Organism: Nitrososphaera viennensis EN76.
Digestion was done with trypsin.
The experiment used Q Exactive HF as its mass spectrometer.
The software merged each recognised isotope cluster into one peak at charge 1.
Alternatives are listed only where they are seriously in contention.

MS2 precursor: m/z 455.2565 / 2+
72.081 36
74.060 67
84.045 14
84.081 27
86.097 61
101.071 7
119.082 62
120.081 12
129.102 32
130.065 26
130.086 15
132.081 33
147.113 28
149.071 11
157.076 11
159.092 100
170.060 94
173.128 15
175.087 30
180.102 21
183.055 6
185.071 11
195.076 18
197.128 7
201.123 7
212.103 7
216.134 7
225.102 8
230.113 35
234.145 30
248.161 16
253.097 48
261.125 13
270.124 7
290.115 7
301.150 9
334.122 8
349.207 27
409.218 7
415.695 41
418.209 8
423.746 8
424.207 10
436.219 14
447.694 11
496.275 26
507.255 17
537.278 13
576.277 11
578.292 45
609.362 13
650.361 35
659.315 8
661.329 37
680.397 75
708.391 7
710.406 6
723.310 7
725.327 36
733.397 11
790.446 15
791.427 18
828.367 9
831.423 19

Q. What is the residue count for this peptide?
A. It has 8 residues.

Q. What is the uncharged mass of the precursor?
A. 908.498 Da, the result of (m/z minus 1.00728) times 2.

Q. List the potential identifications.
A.
1. TQALFTTK (prob. 99%)

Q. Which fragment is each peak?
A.
- 147.113: y1
- 248.161: y2
- 349.207: y3
- 496.275: y4
- 609.362: y5
- 680.397: y6
- 230.113: b2
- 301.150: b3
- 129.102: y1-18
- 130.086: y1-17
- 790.446: y7-18
- 791.427: y7-17
- 212.103: b2-18
- 74.060: a1
- 84.045: immonium Q-17
- 84.081: immonium K-17
- 86.097: immonium L/I
- 101.071: immonium Q
- 120.081: immonium F

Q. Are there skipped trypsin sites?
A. No, none.